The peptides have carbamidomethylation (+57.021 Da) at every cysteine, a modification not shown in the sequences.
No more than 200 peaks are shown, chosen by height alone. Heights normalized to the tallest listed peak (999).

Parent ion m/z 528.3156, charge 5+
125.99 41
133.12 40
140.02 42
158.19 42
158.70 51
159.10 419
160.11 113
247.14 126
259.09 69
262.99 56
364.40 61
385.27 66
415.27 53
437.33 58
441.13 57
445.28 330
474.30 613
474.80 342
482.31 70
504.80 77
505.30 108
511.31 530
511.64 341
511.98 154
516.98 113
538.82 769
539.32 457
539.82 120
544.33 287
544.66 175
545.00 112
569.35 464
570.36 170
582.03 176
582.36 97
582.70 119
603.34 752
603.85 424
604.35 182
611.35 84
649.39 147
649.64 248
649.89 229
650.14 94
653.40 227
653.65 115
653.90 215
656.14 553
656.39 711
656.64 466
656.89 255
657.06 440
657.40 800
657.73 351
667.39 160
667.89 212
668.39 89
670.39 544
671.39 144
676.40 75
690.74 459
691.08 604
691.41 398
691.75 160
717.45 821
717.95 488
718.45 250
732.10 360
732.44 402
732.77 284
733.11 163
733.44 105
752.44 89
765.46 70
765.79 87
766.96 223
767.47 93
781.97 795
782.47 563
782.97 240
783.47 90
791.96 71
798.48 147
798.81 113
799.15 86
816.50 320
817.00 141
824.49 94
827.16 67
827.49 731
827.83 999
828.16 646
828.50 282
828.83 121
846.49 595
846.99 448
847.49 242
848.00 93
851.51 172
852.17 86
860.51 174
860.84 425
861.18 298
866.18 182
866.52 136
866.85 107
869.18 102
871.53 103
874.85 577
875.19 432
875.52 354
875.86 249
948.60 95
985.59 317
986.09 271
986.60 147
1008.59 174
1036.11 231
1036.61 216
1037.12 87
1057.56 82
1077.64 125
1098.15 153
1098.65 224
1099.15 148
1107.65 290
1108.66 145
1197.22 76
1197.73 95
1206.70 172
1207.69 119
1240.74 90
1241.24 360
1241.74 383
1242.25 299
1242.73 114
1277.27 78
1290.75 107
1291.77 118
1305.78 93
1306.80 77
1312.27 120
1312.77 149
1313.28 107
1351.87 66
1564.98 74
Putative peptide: AASVVQPQPLVVVKEEKIHSPIIR - 0.99
Chemical formula: C120H205N33O33
Calculated mass: 2636.5378 Da
Order not shown by the fragments: Q6-P7, Q8-P9, K17-H19, S20-P21
Matched peaks: 159.10 z1 +R; 385.27 z3 +II; 569.35 z5 +SP; 474.30 z8(2+) +KIH; 538.82 z9(2+) +E; 603.34 z10(2+) +E; 667.39 z11(2+) +K; 511.31 z13(3+) +VV; 544.33 z14(3+) +V; 582.03 z15(3+) +L; 732.10 z19(3+); 827.16 z22(3+) +SVV; 160.11 c2 +AA; 247.14 c3 +S; 445.28 c5 +VV; 670.39 c7 +QP; 1008.59 c10 +QPL; 1107.65 c11 +V; 717.45 c14(2+) +VVK; 781.97 c15(2+) +E; 846.49 c16(2+) +E; 690.74 c19(3+) +KIH; 1240.74 c23(2+); 827.49 c23(3+); 948.60 z8+H; 1206.70 z10+H; 474.80 z8(2+) 13C; 511.64 z13(3+) 13C; 511.98 z13(3+) 13C2; 539.32 z9(2+) 13C; 539.82 z9(2+) 13C2; 544.66 z14(3+) 13C; 545.00 z14(3+) 13C2; 570.36 z5 13C; 582.36 z15(3+) 13C; 582.70 z15(3+) 13C2; 603.85 z10(2+) 13C; 604.35 z10(2+) 13C2; 667.89 z11(2+) 13C; 668.39 z11(2+) 13C2; 671.39 c7 13C; 691.08 c19(3+) 13C; 691.41 c19(3+) 13C2; 691.75 c19(3+) 13C3; 717.95 c14(2+) 13C; 718.45 c14(2+) 13C2; 732.44 z19(3+) 13C; 732.77 z19(3+) 13C2; 733.11 z19(3+) 13C3; 782.47 c15(2+) 13C; 782.97 c15(2+) 13C2; 783.47 c15(2+) 13C3; 827.83 c23(3+) 13C; 828.16 c23(3+) 13C2; 828.50 c23(3+) 13C3; 846.99 c16(2+) 13C; 847.49 c16(2+) 13C2; 848.00 c16(2+) 13C3; 1108.66 c11 13C; 1207.69 z10+H 13C

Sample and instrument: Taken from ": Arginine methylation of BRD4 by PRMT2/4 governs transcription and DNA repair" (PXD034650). Sample: Homo sapiens. Recorded for this sample: strain: HEK293T; material: Myc-BRD4 immunoprecipitate gel band; genotype: overexpression of Myc-BRD4. The protein sample was treated with trypsin for digestion. Instrument: Orbitrap Fusion Lumos (fragmentation by ETD).